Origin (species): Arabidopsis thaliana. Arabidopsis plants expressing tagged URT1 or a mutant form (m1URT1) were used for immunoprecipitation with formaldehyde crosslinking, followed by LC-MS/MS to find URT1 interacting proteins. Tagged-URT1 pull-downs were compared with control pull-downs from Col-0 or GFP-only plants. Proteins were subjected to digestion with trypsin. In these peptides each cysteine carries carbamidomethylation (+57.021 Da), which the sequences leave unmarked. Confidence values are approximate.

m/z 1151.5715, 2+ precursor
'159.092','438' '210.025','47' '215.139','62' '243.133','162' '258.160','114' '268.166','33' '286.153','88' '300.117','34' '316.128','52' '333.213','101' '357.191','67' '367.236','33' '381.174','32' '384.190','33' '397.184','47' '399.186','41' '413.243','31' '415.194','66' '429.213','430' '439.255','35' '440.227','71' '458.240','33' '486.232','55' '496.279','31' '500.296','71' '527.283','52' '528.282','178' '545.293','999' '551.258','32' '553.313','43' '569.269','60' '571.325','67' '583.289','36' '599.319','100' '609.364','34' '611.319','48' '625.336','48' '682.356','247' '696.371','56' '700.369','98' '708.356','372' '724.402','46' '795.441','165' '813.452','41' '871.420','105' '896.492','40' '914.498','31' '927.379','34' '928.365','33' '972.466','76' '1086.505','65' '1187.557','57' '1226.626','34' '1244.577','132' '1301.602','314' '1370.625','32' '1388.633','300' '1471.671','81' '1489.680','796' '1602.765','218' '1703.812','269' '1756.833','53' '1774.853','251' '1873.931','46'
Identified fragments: y3+ = 333.21; y5+ = 545.29; y6+ = 708.36; y7+ = 871.42; y8+ = 972.47; y5-H2O+ = 527.28; b12-NH3+ = 1226.63; internal PDS = 300.12; internal WVA = 357.19; internal EWV-H2O = 397.18; internal PDSV = 399.19; internal EWV = 415.19; internal LEW = 429.21; internal EWVA = 486.23; internal LEWV = 528.28; immonium W = 159.09
Likeliest peptide: RLEWVASISSGGSTYYPDSVK, probability 90%
Molecular formula: C103H156N26O34 | Calculated mass: 2301.1277 Da | Mass error: +0.3 ppm | Intensity explained: 39% | Neutral mass: 2301.128 Da | Order not fixed by the main ion series: R1-S13, P17-D18, S19-K21